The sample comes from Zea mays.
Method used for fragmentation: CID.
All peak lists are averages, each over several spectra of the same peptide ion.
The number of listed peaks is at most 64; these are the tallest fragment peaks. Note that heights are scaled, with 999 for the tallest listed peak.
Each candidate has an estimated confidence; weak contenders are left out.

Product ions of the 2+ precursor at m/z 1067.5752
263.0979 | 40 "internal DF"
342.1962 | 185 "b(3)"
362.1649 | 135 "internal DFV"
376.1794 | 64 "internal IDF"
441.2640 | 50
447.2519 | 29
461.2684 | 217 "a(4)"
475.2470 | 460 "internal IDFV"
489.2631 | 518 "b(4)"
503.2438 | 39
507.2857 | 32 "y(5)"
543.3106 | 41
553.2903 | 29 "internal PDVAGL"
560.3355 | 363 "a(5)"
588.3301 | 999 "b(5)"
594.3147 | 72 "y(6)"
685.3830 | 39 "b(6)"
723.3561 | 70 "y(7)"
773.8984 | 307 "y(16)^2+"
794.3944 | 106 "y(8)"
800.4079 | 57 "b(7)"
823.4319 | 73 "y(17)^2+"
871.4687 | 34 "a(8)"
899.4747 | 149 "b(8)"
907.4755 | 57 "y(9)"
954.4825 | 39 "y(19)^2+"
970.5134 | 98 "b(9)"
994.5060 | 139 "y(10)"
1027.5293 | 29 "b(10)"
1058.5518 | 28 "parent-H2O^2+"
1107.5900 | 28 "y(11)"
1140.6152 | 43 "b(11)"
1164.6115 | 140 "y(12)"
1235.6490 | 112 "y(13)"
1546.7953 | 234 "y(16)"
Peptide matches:
#1 LIDFVPDVAGLSLAESGGFVK (almost certain)
Modifications: none | Chemical formula: C99H156N22O30 | Share of listed intensity explained: 97% | Backbone bonds with an ion: 15 of 20 | Protein: Fructokinase-2 (FRK2, Q6XZ78) | Organism: Zea mays | Order taken from the database: G17-K21